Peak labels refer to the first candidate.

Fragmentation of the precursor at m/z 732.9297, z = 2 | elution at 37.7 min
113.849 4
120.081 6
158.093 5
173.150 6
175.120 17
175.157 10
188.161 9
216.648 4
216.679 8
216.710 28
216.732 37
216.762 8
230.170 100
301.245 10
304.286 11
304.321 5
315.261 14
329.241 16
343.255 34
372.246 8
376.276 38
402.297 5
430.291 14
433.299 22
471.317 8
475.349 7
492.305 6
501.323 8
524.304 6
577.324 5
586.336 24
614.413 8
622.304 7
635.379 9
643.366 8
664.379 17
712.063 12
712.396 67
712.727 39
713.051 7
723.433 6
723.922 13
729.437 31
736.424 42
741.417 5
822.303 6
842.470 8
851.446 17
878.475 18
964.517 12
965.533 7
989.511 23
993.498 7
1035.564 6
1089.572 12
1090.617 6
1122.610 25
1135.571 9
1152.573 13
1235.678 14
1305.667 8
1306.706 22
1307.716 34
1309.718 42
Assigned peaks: 376.276 (y1), 475.349 (y2), 635.379 (y3), 736.424 (y4), 851.446 (y5), 964.517 (y6), 1035.564 (y7), 1122.610 (y8), 343.255 (b1), 430.291 (b2), 501.323 (b3), 614.413 (b4), 729.437 (b5), 1089.572 (b8), 315.261 (a1), 402.297 (a2), 723.922 (p-H2O 2+), 230.170 (whole tag)
Proposed peptide: [TMT6plex]-ISALDTC[Carbamidomethyl]VK[TMT6plex] (0.99)
Mods: a TMT 6/10/11-plex tag on the N-terminus, carbamidomethylation on C7 and a TMT 6/10/11-plex tag on K9 | Chemical formula: C58[13C]8H115N13[15N]2O19S | Calculated mass: 1463.8423 Da | Intensity explained: 38% | Cleavages seen: 8 of 8 | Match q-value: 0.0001 | From protein: Plasmalemma vesicle-associated protein (Plvap, Q9WV78) | Protein positions: 380-388 | Measured neutral mass: 1463.845 Da | Residues whose order the peaks leave open: none

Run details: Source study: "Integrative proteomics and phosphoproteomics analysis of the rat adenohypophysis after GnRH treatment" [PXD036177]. The sample was prepared from Rattus norvegicus. Experimental condition: material: adenohypophysis; multiplexed conditions: negative control and GnRH (gonadorelin) treated. Cleaved with trypsin. The instrument in this experiment was Q Exactive HF; ions were fragmented by HCD.